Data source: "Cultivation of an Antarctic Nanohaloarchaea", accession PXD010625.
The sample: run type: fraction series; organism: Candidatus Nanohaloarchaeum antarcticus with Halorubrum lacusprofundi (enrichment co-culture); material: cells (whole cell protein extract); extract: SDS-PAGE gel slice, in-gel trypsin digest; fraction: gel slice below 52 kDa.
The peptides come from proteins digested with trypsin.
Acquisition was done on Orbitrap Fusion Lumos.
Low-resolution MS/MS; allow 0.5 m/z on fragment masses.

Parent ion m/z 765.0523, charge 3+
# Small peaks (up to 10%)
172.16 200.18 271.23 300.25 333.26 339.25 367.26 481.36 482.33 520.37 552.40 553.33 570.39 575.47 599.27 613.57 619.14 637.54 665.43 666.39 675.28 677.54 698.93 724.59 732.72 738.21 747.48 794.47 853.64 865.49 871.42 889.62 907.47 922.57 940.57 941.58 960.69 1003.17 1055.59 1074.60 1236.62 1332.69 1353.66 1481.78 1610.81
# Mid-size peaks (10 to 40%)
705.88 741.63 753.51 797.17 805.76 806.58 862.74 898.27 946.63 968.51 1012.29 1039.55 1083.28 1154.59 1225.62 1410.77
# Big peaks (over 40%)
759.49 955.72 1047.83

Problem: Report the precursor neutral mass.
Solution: 2292.135 Da, where the mass equals 3 times (m/z − 1.00728).

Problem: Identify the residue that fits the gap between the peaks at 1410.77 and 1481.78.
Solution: The match is alanine (A): gap 71.01, residue mass 71.04.

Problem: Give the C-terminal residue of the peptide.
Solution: Arginine, written R.

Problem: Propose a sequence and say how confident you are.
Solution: QAAIDAIEAGKADAYTENKGTR
Est. probability: 0.99
Other candidates: none

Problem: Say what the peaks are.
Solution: 172.16 a2, 200.18 b2, 271.23 b3, 333.26 y3, 367.26 b4-NH3, 481.36 b5-H2O, 482.33 b5-NH3, 520.37 y9 2+, 552.40 b6-H2O, 553.33 b6-NH3, 613.57 y11 2+, 665.43 b7-H2O, 666.39 b7-NH3, 677.54 y12 2+, 705.88 y13 2+, 741.63 y14 2+, 759.49 p-H2O 3+, 794.47 b8-H2O, 797.17 y15-H2O 2+, 805.76 y15 2+, 853.64 y16-H2O 2+, 862.74 y16 2+, 865.49 b9-H2O, 898.27 y17 2+, 922.57 b10-H2O, 940.57 b10, 946.63 y18-H2O 2+, 955.72 y18 2+, 968.51 y8, 1003.17 y19-H2O 2+, 1012.29 y19 2+, 1039.55 y9, 1047.83 y20 2+, 1083.28 y21 2+, 1154.59 y10, 1225.62 y11, 1236.62 b13-H2O, 1353.66 y12, 1410.77 y13, 1481.78 y14, 1610.81 y15

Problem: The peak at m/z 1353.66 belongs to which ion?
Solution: The ion y12 accounts for m/z 1353.66: the last 12 residues (KADAYTENKGTR), charge 1+.